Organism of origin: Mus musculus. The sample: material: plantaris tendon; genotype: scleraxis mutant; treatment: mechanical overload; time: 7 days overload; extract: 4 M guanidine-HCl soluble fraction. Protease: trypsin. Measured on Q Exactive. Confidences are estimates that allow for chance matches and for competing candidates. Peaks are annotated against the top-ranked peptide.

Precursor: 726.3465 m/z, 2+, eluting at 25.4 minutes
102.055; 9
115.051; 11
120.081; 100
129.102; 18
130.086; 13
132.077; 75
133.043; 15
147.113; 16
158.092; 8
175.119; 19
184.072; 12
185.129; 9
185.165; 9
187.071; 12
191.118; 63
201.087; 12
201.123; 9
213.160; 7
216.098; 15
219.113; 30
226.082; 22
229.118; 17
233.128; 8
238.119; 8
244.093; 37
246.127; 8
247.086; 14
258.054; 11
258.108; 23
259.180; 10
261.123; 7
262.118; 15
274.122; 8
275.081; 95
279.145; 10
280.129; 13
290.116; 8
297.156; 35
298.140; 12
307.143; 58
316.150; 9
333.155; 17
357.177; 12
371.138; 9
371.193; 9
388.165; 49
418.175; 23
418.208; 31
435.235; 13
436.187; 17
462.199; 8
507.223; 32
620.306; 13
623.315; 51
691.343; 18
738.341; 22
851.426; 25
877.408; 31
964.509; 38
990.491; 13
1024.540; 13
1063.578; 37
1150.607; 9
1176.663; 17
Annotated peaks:
147.113: y1 +K
307.143: y2 +C[Carbamidomethyl]
436.187: y3 +E
507.223: y4 +A
620.306: y5 +L
691.343: y6 +A
877.408: y8 +GE
990.491: y9 +L
219.113: b2 +AF
333.155: b3 +N
462.199: b4 +E
129.102: y1-18
130.086: y1-17
290.116: y2-17
418.175: y3-18
191.118: a2
258.108: internal GEA
357.177: internal NEL
371.193: internal LGEA
102.055: immonium E
120.081: immonium F
133.043: immonium C(cam)
Assignment: AFNELGEALAEC[Carbamidomethyl]K, probability 0.99
Backbone bonds with an ion: 10 of 12
Taxon: Mus musculus
Observed mass: 1450.678 Da
Stretches of unproven order: A1-F2, G6-E7